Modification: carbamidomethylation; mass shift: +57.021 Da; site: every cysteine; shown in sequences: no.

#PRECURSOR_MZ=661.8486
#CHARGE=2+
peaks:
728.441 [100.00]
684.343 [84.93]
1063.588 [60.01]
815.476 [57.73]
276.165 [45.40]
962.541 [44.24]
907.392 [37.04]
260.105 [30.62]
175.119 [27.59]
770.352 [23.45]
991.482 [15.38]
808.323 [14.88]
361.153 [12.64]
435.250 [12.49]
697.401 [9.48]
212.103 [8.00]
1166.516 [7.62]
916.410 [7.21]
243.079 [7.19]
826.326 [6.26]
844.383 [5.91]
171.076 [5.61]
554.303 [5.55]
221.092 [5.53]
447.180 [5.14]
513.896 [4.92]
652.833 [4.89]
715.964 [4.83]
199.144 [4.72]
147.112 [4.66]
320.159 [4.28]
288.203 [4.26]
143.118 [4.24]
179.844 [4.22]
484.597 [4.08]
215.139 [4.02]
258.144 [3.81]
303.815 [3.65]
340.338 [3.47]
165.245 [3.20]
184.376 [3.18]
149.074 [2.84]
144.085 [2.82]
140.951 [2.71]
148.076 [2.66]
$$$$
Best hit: MQTFSPAGSKLR
Chance of being right: 99%
Modifications: none
Formula: C57H95N17O17S
Intensity explained: 53%
Bonds covered: 7 of 11
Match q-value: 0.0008
Protein: Laminin subunit alpha-5 (LAMA5, O15230)
Observed mass: 1321.683 Da
Annotated peaks:
y1: 175.12
b2-NH3: 243.08
b2: 260.11
y2: 288.20
b3: 361.15
y7: 728.44
y8: 815.48
b9: 907.39
y9: 962.54
y10: 1063.59

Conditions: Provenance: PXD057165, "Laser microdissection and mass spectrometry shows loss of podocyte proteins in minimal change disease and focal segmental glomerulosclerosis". This one is from Homo sapiens. Experimental condition: material: kidney glomeruli (laser-microdissected, FFPE biopsy); clinical group: minimal change disease. The proteins were cleaved with trypsin. Acquired on Q Exactive.